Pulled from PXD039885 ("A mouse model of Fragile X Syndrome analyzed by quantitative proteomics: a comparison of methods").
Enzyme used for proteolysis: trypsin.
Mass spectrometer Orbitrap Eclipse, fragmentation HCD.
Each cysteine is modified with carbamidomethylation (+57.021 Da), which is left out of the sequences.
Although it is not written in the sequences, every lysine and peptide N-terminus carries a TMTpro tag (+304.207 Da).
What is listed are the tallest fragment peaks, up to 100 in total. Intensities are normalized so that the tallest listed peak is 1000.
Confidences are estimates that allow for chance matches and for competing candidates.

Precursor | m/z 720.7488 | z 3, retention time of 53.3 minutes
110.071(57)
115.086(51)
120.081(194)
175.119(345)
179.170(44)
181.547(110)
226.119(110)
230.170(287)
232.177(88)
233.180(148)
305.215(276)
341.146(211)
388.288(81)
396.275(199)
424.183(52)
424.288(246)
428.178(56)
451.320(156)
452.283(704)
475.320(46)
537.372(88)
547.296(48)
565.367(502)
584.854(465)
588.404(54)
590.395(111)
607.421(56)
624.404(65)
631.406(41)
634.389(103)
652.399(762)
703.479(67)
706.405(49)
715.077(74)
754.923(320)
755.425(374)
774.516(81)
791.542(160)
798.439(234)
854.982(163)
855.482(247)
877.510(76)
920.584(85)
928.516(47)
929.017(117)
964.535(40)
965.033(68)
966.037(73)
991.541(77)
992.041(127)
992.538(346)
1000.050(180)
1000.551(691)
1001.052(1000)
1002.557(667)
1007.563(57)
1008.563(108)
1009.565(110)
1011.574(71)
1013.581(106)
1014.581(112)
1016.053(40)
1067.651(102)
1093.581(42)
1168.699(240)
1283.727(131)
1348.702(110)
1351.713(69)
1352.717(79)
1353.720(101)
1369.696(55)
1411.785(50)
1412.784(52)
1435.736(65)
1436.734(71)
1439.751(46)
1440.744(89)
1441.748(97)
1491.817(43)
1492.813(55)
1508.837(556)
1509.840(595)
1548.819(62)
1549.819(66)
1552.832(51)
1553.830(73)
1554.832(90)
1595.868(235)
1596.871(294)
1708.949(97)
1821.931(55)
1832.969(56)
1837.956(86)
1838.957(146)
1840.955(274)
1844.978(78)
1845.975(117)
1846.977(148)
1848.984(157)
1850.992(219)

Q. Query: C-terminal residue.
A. R = arginine.

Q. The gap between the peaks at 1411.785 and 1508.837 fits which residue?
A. The two peaks differ by 97.052; this matches proline (P), residue mass 97.053.

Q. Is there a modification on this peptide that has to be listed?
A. No.

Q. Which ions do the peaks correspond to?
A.
120.08	imm F
175.12	y1
226.12	internal PQ
305.22	tag ion
341.15	internal PQD
396.28	y4++
424.29	a1
428.18	internal SPQD
452.28	b1
537.37	a2
565.37	b2
584.85	y7++
590.40	y2-NH3
607.42	y2
624.40	a3
634.39	b3-H2O
652.40	b3
703.48	y3-NH3
715.08	prec-NH3+++
754.92	y10++
755.43	y10++ iso1
774.52	y4-NH3
791.54	y4
798.44	y11++
854.98	y12++
855.48	y12++ iso1
877.51	b5
920.58	y5
992.54	b6
1067.65	y6
1093.58	b7
1168.70	y7
1283.73	y8
1369.70	b9
1411.79	y9
1412.78	y9 iso1
1440.74	b10
1441.75	b10 iso1
1491.82	y10-NH3
1492.81	y10-NH3 iso1
1508.84	y10
1509.84	y10 iso1
1553.83	b11
1554.83	b11 iso1
1595.87	y11
1596.87	y11 iso1
1708.95	y12

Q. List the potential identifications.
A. FLSPQDTFEALKR - secure, 99%

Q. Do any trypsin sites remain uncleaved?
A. The number of missed sites is 1: after K12.

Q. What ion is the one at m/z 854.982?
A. The annotation at m/z 854.982 is y12++, which stands for the last 12 residues (LSPQDTFEALKR), charge 2+.